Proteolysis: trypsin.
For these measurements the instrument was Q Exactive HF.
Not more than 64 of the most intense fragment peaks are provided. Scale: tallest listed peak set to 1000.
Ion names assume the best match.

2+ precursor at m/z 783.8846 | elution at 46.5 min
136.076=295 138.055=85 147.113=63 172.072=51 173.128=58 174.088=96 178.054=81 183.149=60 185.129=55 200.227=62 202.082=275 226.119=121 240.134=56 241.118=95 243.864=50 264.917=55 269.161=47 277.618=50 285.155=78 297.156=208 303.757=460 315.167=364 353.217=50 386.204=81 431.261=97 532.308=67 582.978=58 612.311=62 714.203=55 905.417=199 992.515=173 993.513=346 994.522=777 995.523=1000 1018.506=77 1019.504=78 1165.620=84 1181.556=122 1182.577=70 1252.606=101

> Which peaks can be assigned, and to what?
147.113 (y1), 431.261 (y4), 532.308 (y5), 905.417 (y8), 1018.506 (y9), 1252.606 (y11), 202.082 (b2), 315.167 (b3), 386.204 (b4), 297.156 (b3-18), 174.088 (a2), 285.155 (internal GNL), 136.076 (imm Y), 1019.504 (y9+i)

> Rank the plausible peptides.
NSIAYLDEETGNLK
Match confidence: secure, 99%

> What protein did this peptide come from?
Collagen type I alpha 2 chain (COL1A2, F6RTI8), residues 1272 to 1285.